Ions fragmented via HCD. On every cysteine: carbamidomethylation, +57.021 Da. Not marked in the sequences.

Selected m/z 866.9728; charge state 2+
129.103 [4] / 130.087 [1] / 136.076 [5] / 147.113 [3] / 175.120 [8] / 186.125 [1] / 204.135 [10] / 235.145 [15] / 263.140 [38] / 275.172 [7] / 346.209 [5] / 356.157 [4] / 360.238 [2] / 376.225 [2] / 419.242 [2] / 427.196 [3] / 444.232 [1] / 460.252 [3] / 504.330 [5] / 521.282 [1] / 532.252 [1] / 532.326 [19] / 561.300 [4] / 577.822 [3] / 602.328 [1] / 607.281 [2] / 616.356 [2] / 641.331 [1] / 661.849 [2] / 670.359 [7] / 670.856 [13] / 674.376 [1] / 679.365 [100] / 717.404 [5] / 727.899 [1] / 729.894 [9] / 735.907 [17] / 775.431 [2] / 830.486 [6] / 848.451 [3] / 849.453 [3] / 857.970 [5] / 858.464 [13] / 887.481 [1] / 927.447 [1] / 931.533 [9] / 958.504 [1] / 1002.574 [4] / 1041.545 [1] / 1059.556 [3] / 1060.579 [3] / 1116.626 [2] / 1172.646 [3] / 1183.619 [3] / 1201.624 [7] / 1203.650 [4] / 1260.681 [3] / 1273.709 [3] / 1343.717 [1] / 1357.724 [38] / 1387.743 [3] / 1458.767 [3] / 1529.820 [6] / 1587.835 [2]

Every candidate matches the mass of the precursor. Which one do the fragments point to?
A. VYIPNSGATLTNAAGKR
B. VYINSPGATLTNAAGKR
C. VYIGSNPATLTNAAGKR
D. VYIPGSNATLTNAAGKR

VYIPGSNATLTNAAGKR, labeled D. Compare the matched b and y ions: 13 for A, 12 for B, 12 for C and 16 for D.

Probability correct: 0.99
Identified fragments: 136.076 [imm. Y], 175.120 [y1], 186.125 [int(GK)], 235.145 [a2], 263.140 [b2], 356.157 [int(PGSN)], 360.238 [y3], 376.225 [b3], 427.196 [int(PGSNA)], 602.328 [y12(2+)], 616.356 [y6], 670.359 [y14-H2O(2+)], 670.856 [y14-NH3(2+)], 679.365 [y14(2+)], 717.404 [y7], 735.907 [y15(2+)], 830.486 [y8], 857.970 [p-H2O(2+)], 858.464 [p-NH3(2+)], 931.533 [y9], 1002.574 [y10], 1116.626 [y11], 1203.650 [y12], 1260.681 [y13], 1357.724 [y14]